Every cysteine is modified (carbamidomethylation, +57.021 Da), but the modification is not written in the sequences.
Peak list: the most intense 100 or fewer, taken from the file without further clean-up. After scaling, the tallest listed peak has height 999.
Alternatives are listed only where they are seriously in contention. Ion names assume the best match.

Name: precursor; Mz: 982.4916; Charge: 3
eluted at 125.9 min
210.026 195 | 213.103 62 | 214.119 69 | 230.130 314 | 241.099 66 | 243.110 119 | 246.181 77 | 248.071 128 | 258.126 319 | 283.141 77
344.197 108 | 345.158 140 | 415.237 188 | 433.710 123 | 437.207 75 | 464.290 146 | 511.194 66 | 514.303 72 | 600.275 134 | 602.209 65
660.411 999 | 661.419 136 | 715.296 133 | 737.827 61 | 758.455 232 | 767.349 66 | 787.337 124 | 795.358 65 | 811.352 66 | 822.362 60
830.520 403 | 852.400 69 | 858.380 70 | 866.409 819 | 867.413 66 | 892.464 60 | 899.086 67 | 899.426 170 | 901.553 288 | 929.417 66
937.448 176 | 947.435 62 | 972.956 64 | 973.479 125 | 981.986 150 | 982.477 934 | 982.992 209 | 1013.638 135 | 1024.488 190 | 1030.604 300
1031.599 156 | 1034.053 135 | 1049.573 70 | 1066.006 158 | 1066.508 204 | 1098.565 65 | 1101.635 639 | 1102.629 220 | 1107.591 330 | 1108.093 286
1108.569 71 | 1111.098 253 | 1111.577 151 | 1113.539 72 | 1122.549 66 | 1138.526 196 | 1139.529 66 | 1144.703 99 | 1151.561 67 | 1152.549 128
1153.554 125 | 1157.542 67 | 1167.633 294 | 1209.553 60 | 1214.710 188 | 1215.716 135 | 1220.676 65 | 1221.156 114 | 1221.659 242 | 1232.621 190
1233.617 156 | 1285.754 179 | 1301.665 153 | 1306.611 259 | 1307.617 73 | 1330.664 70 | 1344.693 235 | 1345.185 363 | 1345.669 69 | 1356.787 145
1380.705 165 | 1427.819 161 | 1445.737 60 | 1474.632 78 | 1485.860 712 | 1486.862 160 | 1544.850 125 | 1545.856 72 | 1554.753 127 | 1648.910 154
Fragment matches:
| m/z | ion |
|---|---|
| 214.12 | int. AAA |
| 230.13 | a2+ |
| 246.18 | y2+ |
| 248.07 | int. SC |
| 258.13 | b2+ |
| 344.20 | int. PVF |
| 345.16 | b3+ |
| 415.24 | int. PVFA |
| 464.29 | y4+ |
| 514.30 | int. PVFAV |
| 602.21 | b5-NH3+ |
| 660.41 | y6+ |
| 661.42 | y6+ isotope |
| 715.30 | b6-NH3+ |
| 795.36 | b14++ |
| 822.36 | b15-NH3++ |
| 830.52 | y8+ |
| 901.55 | y9+ |
| 1030.60 | y10+ |
| 1031.60 | y10+ isotope |
| 1034.05 | y21++ |
| 1098.57 | y22-H2O++ |
| 1101.64 | y11+ |
| 1102.63 | y11+ isotope |
| 1107.59 | y22++ |
| 1108.09 | y22++ isotope |
| 1214.71 | y12+ |
| 1215.72 | y12+ isotope |
| 1221.16 | y24++ |
| 1221.66 | y24++ isotope |
| 1232.62 | b24-H2O++ |
| 1285.75 | y13+ |
| 1306.61 | b25-NH3++ |
| 1344.69 | y26++ |
| 1345.19 | y26++ isotope |
| 1356.79 | y14+ |
| 1427.82 | y15+ |
Sequence: WASCNIFSTQDHAAAAIAEAGIPVFAVK
Probability correct: 99%
Modifications: only the fixed ones
Chemical formula: C133H201N35O39S
Calculated monoisotopic mass: 2944.4542 Da
Error: -0.4 ppm
Cleavages seen: 16 of 27
Measured neutral mass: 2944.453 Da
Order not fixed by the main ion series: W1-A2, N5-I6, S8-A13, G21-I22, P23-V24, F25-A26, V27-K28

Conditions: Enzyme used for proteolysis: trypsin. Mass spectrometer: Q Exactive.